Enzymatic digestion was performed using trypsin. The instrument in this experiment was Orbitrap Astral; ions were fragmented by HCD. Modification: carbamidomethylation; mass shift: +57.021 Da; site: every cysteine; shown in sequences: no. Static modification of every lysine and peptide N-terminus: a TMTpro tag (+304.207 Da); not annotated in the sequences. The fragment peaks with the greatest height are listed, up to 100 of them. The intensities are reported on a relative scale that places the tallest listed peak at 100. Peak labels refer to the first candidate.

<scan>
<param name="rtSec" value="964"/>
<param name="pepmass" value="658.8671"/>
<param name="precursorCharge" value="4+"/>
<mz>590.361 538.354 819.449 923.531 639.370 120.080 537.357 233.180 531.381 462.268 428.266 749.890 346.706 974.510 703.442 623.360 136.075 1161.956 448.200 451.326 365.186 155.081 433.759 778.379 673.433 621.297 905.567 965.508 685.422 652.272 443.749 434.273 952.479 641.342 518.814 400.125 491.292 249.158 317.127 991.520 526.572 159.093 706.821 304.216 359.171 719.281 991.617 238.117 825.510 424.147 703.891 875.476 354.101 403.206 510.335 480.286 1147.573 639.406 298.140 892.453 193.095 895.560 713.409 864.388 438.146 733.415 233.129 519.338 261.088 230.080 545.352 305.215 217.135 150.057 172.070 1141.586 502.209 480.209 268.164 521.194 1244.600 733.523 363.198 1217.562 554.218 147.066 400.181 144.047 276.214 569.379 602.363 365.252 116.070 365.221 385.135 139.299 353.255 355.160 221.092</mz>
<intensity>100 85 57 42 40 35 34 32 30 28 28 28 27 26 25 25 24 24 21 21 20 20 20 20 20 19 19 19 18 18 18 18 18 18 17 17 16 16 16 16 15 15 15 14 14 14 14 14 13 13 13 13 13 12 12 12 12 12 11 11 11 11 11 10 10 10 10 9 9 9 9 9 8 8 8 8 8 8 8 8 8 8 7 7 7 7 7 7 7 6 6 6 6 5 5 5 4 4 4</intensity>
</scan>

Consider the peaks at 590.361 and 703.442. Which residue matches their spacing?
The interval measures 113.081 and matches leucine or isoleucine (L/I), residue mass 113.084.

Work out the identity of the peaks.
y1 = 451.326, y2 = 538.354, y3 = 685.422, y5 = 895.560, y12(2+) = 733.415, y16(2+) = 965.508, b1 = 491.292, b2 = 590.361, b3 = 703.442, b5 = 923.531, y15-NH3(2+) = 875.476, internal-GGG = 172.070, internal-GGD = 230.080, internal-GPL = 268.164, internal-GDIN = 400.181, immonium F = 120.080, immonium Y = 136.075, immonium W = 159.093, whole tag = 305.215

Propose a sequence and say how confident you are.
WVLYGLMGGGDINGPLFSK (99%)

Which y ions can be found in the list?
y1, y2, y3, y5, y12 and y16.